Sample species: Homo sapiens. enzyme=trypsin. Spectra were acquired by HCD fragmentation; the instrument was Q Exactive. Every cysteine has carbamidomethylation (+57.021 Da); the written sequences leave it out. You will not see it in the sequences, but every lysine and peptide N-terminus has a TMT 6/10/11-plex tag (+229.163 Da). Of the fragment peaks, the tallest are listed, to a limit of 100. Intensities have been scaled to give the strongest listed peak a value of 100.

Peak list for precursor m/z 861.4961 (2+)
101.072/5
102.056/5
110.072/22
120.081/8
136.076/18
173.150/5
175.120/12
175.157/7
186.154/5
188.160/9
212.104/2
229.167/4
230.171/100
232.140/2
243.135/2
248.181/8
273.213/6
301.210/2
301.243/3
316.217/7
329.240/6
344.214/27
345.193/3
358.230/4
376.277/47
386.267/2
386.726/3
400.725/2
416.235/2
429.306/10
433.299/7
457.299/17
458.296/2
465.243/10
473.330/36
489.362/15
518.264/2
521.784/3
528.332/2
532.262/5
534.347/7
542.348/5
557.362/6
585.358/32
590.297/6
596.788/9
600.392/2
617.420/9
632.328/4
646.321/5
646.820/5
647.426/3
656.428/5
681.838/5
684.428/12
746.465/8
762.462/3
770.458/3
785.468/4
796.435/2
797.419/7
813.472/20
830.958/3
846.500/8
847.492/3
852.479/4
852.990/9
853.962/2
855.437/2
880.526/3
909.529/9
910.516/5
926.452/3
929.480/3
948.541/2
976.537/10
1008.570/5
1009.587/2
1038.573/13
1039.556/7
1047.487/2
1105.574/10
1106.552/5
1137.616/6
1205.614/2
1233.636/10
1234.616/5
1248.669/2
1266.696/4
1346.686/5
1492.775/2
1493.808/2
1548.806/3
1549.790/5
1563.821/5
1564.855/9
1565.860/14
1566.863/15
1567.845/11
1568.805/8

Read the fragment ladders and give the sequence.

The uncharged mass of the precursor at m/z 861.4961 (2+) is 1720.978 Da.

The y ladder begins at 19.018 (water plus a proton) and is read from the C-terminus:
y1 376.277: +357.259 = K(+229.16)
y2 489.362: +113.085 = L/I
y3 617.420: +128.058 = Q
y4 746.465: +129.045 = E
y5 909.529: +163.064 = Y
y6 1038.573: +129.044 = E
The last y ion falls 683.41 short of MH+, which corresponds to a gap of unknown composition

With a proton (1.007) as the starting point, the b ladder from the N-terminus reads:
b1 344.214: +343.207 = N with the terminal +229.16
b2 457.299: +113.085 = L/I
b3 585.358: +128.059 = Q
b4 684.428: +99.070 = V
b5 813.472: +129.044 = E
b6 976.537: +163.065 = Y
b7 1105.574: +129.037 = E
b8 1233.636: +128.062 = Q
From the end of the b ladder to the whole peptide (MH+, less water): 470.34 = a gap that may be K(+229.16) + L/I (this step gives no order)

Matched peptide: NLQVEYEQLK. Calculated mass: 1720.977 Da. The masses do not tell L from I, so that choice is not read from the ladders.

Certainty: very high
Fragment annotation:
376.277 y1
489.362 y2
617.420 y3
746.465 y4
909.529 y5
1038.573 y6
344.214 b1
457.299 b2
585.358 b3
684.428 b4
813.472 b5
976.537 b6
1105.574 b7
1233.636 b8
600.392 y3-NH3
1248.669 y8-NH3
316.217 a1
429.306 a2
557.362 a3
656.428 a4
948.541 a6
852.990 prec-NH3(2+)
101.072 Imm-Q
102.056 Imm-E
136.076 Imm-Y
230.171 cleaved tag